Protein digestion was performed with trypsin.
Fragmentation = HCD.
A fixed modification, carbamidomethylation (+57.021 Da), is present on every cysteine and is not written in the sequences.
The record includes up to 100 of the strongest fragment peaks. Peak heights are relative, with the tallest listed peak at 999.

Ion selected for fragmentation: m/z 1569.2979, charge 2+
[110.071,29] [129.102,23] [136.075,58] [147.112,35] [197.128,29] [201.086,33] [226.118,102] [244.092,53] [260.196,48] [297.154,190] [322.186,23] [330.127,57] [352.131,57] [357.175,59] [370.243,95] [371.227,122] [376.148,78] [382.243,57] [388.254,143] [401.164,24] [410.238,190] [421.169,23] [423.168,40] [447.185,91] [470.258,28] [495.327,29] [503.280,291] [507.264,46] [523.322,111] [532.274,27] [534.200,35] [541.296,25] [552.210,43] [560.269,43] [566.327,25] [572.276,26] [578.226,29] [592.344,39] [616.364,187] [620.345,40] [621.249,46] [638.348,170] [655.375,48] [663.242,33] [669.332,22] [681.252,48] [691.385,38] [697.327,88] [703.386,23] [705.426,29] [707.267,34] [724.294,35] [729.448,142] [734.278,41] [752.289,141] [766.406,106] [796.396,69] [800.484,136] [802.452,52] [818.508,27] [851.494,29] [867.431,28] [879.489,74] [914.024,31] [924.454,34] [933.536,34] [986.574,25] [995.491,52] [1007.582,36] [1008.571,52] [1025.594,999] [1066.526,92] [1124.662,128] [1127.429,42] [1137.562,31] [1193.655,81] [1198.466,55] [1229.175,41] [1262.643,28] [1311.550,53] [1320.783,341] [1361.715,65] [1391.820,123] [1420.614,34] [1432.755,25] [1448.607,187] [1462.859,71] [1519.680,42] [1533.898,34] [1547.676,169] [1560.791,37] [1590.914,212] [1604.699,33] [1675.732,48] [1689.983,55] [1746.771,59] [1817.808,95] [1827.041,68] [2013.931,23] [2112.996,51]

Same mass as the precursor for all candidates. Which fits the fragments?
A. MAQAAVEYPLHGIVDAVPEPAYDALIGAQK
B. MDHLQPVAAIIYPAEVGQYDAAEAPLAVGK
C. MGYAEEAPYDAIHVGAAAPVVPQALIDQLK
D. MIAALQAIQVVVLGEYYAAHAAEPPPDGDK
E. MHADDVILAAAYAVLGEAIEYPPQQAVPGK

Answer: C
How many b and y ions match? 2 for A, 1 for B, 35 for C, 1 for D and 1 for E.

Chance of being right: 99%
Peak annotations: imm H (110.07) | y1-H2O+ (129.10) | imm Y (136.08) | y1+ (147.11) | internal PV (197.13) | internal AE (201.09) | internal PQ (226.12) | internal DQ (244.09) | y2+ (260.20) | internal PQA (297.15) | internal AIH (322.19) | internal AEE (330.13) | b3+ (352.13) | internal IDQ (357.18) | y3-H2O+ (370.24) | y3-NH3+ (371.23) | internal PYD (376.15) | y3+ (388.25) | internal AEEA (401.16) | internal PQAL (410.24) | internal GYAE (421.17) | b4+ (423.17) | internal APYD (447.19) | internal LIDQ (470.26) | y4+ (503.28) | internal PQALI (523.32) | b5-H2O+ (534.20) | b5+ (552.21) | internal PYDAI (560.27) | internal PVVPQA (592.34) | y5+ (616.36) | internal PQALID (638.35) | b6-H2O+ (663.24) | b6+ (681.25) | internal PYDAIH (697.33) | a7+ (724.29) | y6+ (729.45) | b7-H2O+ (734.28) | b7+ (752.29) | y7+ (800.48) | y18++ (914.02) | y9-H2O+ (1007.58) | y9-NH3+ (1008.57) | y9+ (1025.59) | y10+ (1124.66) | b10+ (1127.43) | y23++ (1193.66) | b11+ (1198.47) | y24++ (1229.18) | b12+ (1311.55) | y12+ (1320.78) | y13+ (1391.82) | a13+ (1420.61) | b13+ (1448.61) | y14+ (1462.86) | a14+ (1519.68) | y15+ (1533.90) | b14+ (1547.68) | p-NH3++ (1560.79) | y16+ (1590.91) | b15+ (1604.70) | b16+ (1675.73) | y17+ (1689.98) | b17+ (1746.77) | b18+ (1817.81) | y18+ (1827.04) | b20+ (2013.93) | b21+ (2113.00)